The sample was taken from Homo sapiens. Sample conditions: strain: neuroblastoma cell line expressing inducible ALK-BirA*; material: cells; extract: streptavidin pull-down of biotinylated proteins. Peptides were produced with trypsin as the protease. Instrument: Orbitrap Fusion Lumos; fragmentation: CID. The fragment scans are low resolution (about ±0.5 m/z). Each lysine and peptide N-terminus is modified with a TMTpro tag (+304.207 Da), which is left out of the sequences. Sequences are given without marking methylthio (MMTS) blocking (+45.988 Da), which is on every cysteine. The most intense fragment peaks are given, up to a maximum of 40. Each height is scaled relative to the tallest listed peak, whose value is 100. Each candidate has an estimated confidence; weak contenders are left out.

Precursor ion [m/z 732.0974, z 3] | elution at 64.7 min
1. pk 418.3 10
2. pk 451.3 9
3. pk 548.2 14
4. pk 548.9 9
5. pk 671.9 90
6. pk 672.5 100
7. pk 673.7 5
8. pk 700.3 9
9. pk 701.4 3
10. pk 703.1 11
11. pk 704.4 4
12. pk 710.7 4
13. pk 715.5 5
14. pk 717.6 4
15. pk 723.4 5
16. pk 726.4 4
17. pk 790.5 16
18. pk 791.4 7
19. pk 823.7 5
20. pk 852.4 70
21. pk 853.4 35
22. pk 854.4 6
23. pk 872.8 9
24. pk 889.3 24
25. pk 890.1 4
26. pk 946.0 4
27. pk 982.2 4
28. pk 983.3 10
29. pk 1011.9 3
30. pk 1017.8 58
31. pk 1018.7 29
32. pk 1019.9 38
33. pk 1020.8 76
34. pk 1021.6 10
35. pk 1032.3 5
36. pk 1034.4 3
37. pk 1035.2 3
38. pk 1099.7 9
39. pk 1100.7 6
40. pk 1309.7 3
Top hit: IMTSDSRPIVPLEK
Confidence: 99%
Alternative assignments: n/a
Modified residues: only the fixed ones; Formula: C85[13C]14H170N20[15N]4O28S; Precursor error: +0.7 ppm; Intensity explained: 44%; Backbone bonds with an ion: 6 of 13; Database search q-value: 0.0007; Neutral mass: 2193.270 Da; Order not fixed by the main ion series: T3-D5, S6-R7, P8-V10, P11-E13
Labelled peaks:
451.3,y1
790.5,y4
1099.7,y7
671.9,y9^2
823.7,y12^2
889.3,y13^2
418.3,b1
852.4,b5
548.2,b7^2
703.1,b10^2
872.8,b13^2
726.4,p-18^3
791.4,y4 iso1
853.4,b5 iso1
1100.7,y7 iso1